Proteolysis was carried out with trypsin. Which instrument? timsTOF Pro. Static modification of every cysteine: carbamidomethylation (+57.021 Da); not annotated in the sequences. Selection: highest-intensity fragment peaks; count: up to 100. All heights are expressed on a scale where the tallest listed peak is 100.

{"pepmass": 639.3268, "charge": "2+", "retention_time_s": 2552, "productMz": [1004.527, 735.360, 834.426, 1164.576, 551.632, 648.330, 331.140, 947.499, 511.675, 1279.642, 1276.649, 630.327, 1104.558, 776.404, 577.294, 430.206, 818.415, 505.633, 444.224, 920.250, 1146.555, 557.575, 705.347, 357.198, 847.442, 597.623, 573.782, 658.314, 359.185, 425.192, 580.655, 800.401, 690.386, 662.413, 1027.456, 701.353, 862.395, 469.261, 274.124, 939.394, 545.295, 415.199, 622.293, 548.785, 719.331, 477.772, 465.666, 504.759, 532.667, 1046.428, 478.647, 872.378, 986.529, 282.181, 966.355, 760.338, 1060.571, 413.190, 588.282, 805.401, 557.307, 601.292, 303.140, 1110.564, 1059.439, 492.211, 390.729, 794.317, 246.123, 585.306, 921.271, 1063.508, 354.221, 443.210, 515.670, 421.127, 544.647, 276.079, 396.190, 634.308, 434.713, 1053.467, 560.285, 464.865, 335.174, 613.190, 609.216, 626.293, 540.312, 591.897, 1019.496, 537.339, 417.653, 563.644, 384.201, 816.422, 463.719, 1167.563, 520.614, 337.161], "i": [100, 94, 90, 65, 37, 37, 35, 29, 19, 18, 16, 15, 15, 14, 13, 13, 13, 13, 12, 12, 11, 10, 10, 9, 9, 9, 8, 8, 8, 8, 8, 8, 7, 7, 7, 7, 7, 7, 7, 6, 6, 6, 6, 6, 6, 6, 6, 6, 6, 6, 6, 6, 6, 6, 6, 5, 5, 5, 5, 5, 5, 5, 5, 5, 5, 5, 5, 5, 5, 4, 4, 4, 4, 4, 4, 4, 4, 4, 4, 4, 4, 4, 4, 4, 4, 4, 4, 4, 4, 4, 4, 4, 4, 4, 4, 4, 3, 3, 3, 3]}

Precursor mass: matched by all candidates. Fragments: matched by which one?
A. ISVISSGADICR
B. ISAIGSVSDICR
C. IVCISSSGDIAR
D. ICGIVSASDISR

Answer: D (ICGIVSASDISR). Matched b and y ions: 2 for A, 1 for B, 2 for C and 12 for D.

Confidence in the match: firm
Peak labels: a2 = 246.12 | b2 = 274.12 | b3 = 331.14 | y7-H2O++ = 359.19 | CGIV internal = 430.21 | b4 = 444.22 | y11-H2O++ = 573.78 | y5 = 577.29 | b6 = 630.33 | y6 = 648.33 | b7 = 701.35 | y7 = 735.36 | y8-H2O = 816.42 | y8 = 834.43 | y9 = 947.50 | y10-H2O = 986.53 | y10 = 1004.53 | y11-H2O = 1146.56 | y11 = 1164.58